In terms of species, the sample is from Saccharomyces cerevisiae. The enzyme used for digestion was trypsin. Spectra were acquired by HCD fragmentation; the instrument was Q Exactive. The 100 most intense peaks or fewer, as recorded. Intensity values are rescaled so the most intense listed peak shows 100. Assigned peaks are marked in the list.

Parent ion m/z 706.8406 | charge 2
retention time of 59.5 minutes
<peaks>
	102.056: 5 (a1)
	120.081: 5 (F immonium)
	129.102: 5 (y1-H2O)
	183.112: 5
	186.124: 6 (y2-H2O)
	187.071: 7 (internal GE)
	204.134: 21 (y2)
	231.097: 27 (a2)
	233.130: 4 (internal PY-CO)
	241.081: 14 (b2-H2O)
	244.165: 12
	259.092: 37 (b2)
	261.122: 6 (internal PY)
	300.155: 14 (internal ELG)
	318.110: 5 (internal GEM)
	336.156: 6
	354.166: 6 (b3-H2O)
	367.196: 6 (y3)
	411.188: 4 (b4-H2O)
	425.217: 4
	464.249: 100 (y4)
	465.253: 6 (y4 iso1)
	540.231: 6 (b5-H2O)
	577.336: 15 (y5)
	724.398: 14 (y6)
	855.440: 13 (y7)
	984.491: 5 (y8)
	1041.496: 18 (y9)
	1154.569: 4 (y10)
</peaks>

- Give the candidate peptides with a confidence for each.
  EELGEMFLPYGK
Chance of being right: 0.99
Not ruled out: n/a

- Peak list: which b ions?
  b2.

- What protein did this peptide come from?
  Multiple RNA-binding domain-containing protein 1 (MRD1, Q06106), residues 546 to 557.